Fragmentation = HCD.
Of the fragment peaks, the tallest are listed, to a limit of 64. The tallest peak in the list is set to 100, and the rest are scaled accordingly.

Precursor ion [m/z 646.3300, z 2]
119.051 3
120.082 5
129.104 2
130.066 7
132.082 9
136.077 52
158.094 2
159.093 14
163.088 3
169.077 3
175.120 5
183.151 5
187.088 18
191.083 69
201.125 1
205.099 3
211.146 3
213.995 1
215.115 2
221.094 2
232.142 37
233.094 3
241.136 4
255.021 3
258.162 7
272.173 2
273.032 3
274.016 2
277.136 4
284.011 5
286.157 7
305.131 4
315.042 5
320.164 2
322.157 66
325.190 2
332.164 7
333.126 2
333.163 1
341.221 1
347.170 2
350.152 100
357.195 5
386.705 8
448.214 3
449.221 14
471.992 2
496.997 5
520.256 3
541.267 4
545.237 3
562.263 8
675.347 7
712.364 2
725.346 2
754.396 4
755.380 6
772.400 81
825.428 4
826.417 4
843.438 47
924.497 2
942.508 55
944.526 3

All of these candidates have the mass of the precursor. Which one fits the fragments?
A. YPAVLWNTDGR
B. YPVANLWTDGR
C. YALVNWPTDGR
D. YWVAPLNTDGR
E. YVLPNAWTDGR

Answer: D
Match counts for b and y ions: 6 for A, 4 for B, 4 for C, 13 for D and 4 for E.

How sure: high
Matched peaks: 136.077: imm(Y), 158.094: y1-NH3, 159.093: imm(W), 175.120: y1, 183.151: internal PL-CO, 211.146: internal PL, 215.115: y2-NH3, 232.142: y2, 258.162: internal WV-CO, 286.157: internal WV, 322.157: a2, 325.190: internal PLN, 347.170: y3, 350.152: b2, 357.195: internal WVA, 386.705: y7++, 448.214: y4, 449.221: b3, 520.256: b4, 541.267: internal PLNTD, 545.237: y5-NH3, 562.263: y5, 675.347: y6, 754.396: y7-H2O, 755.380: y7-NH3, 772.400: y7, 825.428: y8-H2O, 843.438: y8, 924.497: y9-H2O, 942.508: y9